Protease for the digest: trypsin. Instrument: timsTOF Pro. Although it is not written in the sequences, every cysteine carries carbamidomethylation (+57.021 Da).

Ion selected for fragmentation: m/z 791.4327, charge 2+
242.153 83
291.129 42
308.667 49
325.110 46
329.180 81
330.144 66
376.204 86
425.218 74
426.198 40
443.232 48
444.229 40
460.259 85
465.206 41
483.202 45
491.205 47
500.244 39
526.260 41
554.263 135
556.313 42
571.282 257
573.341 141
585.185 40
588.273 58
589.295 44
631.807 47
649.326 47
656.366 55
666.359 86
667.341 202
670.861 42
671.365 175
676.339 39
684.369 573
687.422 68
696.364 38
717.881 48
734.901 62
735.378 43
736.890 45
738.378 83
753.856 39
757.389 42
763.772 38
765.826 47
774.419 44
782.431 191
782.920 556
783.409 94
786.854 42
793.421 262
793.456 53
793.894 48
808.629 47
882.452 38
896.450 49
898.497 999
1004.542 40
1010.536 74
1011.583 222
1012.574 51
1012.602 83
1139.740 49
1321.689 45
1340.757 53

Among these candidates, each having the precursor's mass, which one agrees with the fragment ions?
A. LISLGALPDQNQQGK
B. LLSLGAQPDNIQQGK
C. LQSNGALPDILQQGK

(C)

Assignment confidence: 99%
Fragment matches: 242.153 = b2, 329.180 = b3, 330.144 = internal-QSN, 425.218 = b4-H2O, 426.198 = b4-NH3, 443.232 = b4, 460.259 = y4, 500.244 = b5, 554.263 = b6-NH3, 556.313 = y5-NH3, 571.282 = b6, 573.341 = y5, 666.359 = b7-H2O, 667.341 = b7-NH3, 670.861 = y13^2, 684.369 = b7, 734.901 = y14^2, 782.431 = p-H2O^2, 782.920 = p-NH3^2, 896.450 = b9, 898.497 = y8, 1011.583 = y9